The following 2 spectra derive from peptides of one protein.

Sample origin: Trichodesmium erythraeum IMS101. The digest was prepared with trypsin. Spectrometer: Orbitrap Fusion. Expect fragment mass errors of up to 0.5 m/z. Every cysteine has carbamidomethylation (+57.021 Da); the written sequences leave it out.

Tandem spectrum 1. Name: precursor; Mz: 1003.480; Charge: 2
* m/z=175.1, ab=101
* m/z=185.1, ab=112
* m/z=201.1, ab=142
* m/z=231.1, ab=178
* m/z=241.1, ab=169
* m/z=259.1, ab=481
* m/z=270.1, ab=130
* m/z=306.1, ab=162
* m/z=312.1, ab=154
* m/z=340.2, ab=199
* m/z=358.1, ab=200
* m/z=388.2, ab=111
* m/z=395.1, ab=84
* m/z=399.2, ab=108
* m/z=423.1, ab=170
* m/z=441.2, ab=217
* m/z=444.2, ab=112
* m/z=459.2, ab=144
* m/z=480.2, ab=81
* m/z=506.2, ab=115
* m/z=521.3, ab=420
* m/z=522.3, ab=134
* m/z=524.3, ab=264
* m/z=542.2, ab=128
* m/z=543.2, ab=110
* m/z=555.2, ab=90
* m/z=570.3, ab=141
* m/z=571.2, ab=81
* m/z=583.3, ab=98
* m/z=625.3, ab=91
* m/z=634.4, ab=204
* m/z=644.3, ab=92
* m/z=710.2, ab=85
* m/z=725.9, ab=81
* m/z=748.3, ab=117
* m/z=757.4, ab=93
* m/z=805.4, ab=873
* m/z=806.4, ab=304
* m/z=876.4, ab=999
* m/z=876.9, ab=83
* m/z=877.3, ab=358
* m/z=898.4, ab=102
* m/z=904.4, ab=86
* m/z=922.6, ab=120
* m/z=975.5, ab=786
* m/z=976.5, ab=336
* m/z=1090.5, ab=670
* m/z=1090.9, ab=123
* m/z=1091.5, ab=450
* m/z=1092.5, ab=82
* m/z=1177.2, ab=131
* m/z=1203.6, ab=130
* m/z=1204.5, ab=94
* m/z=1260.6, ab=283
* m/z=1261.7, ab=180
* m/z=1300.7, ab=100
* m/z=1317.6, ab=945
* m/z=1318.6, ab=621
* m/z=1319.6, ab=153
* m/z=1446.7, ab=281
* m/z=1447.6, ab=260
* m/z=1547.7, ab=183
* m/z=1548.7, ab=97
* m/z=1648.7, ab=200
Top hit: EEVTTEGGLDVAGNLSQMR (prob. 99%)
Fragment assignments:
175.1 → y1
231.1 → a2
241.1 → b2-H2O
259.1 → b2
306.1 → y2
340.2 → b3-H2O
358.1 → b3
441.2 → b4-H2O
459.2 → b4
521.3 → y4
522.3 → y4 M+1
542.2 → b5-H2O
634.4 → y5
748.3 → y6
805.4 → y7
806.4 → y7 M+1
876.4 → y8
898.4 → b9-H2O
975.5 → y9
976.5 → y9 M+1
1090.5 → y10
1203.6 → y11
1204.5 → y11 M+1
1260.6 → y12
1261.7 → y12 M+1
1317.6 → y13
1318.6 → y13 M+1
1446.7 → y14
1447.6 → y14 M+1
1547.7 → y15
1548.7 → y15 M+1
1648.7 → y16

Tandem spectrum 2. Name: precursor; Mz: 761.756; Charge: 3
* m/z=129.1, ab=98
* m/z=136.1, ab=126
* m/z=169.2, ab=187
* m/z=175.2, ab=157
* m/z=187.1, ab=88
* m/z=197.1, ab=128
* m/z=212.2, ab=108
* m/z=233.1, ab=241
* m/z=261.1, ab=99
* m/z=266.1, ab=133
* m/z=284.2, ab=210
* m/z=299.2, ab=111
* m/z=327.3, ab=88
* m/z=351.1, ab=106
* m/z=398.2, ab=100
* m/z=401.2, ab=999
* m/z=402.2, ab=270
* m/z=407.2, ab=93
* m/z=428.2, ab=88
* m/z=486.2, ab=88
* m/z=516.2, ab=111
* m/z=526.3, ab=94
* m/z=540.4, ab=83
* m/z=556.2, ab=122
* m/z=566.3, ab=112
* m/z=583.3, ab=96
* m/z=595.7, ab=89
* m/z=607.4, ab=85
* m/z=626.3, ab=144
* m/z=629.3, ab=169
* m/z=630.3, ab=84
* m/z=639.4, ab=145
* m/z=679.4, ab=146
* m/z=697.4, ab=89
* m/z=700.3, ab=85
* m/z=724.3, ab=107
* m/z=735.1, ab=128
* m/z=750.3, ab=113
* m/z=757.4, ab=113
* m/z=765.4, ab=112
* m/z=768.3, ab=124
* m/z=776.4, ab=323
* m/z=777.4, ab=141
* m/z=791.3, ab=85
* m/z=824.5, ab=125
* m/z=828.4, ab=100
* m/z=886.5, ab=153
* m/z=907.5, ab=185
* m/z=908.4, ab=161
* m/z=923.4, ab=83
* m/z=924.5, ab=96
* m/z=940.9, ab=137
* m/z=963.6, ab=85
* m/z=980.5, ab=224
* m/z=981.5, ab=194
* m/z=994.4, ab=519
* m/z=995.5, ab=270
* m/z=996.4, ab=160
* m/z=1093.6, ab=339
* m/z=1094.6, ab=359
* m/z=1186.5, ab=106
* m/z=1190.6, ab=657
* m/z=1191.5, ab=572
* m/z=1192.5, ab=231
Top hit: KVVAQLQGVGIPVSMFIDPER (prob. 99%)
Fragment assignments:
175.2 → y1
299.2 → a3
327.3 → b3
398.2 → b4
401.2 → y3
402.2 → y3 M+1
516.2 → y4
526.3 → b5
595.7 → y10 2+ or b12 2+
629.3 → y5
630.3 → y5 M+1
639.4 → b6
776.4 → y6
777.4 → y6 M+1
824.5 → b8
828.4 → b16 2+
907.5 → y7
923.4 → b9
980.5 → b10
994.4 → y8
995.5 → y8 M+1
1093.6 → y9 or b11
1190.6 → y10
1191.5 → y10 M+1

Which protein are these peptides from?
Pyridoxine 5'-phosphate synthase (pdxJ, Q10X41).

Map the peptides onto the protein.
EEVTTEGGLDVAGNLSQMR (97-115), KVVAQLQGVGIPVSMFIDPER (116-136).

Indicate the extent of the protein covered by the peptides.
40 of its 240 residues (17%).